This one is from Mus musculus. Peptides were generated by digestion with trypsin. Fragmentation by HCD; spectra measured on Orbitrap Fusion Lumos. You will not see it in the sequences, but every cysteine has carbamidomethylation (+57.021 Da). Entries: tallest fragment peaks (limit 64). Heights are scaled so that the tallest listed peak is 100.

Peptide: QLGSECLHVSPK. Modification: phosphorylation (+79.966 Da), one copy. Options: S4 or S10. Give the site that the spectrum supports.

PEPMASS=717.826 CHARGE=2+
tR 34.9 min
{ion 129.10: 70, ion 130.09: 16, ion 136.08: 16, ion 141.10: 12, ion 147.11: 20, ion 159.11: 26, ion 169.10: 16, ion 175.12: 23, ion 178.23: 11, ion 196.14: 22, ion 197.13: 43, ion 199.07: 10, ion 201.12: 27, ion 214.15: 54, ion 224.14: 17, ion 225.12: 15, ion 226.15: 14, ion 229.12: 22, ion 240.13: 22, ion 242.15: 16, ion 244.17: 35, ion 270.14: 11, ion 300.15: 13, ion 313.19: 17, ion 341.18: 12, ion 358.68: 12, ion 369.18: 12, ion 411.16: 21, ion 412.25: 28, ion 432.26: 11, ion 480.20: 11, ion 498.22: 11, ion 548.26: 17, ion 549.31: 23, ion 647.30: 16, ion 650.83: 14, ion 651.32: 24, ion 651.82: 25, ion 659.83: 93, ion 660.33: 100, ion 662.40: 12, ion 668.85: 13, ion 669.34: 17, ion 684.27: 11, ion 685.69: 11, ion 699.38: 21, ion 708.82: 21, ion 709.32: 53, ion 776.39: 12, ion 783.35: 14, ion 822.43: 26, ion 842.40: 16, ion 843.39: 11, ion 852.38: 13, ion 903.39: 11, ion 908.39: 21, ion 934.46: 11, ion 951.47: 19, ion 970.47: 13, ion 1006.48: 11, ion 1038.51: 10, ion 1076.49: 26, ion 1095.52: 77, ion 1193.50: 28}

The modification is located at S10, i.e. QLGSECLHVS[+79.9663]PK. ion(s): y(3) at 411.16 and y(5) at 647.30 | fits: S10 | does not fit: S4.

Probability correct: 0.99
Peak annotations:
* 129.10 = y(1)-H2O
* 130.09 = y(1)-NH3
* 147.11 = y(1)
* 214.15 = a(2)
* 224.14 = b(2)-H2O
* 225.12 = b(2)-NH3
* 226.15 = y(2)-H2O
* 242.15 = b(2)
* 244.17 = y(2)
* 313.19 = y(3)-H3PO4
* 369.18 = b(4)-NH3
* 411.16 = y(3)
* 412.25 = y(4)-H3PO4
* 498.22 = b(5)-NH3
* 548.26 = y(10)-H3PO4++
* 549.31 = y(5)-H3PO4
* 647.30 = y(5)
* 662.40 = y(6)-H3PO4
* 708.82 = parent-H2O++
* 822.43 = y(7)-H3PO4
* 903.39 = y(7)-NH3
* 908.39 = b(8)-NH3
* 951.47 = y(8)-H3PO4
* 1006.48 = b(9)-H2O
* 1095.52 = y(10)-H3PO4
* 1193.50 = y(10)